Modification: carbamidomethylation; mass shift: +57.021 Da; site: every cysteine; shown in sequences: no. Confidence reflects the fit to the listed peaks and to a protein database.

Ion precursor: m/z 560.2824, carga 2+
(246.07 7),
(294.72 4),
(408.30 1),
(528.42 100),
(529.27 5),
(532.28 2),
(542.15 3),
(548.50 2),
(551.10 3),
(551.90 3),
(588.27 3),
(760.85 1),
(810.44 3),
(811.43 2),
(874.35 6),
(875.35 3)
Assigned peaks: y2+ +AR (246.07), y5+ +RGE (588.27), y5++ (294.72), b5+ (532.28), b8+ +RGE (874.35), parent-H2O++ (551.10), b8+ isotope (875.35)
Call: VVM(+15.99)ADRGEAR
ID confidence: 60%
Competing matches: none

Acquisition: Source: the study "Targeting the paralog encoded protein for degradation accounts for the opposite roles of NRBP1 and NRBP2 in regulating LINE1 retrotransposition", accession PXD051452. Organism(s): Homo sapiens. The sample: strain: MCF-7; material: cells; extract: immunoprecipitate, in-gel trypsin digest. Proteins were cut into peptides with trypsin. Fragment tolerance: 0.5 m/z.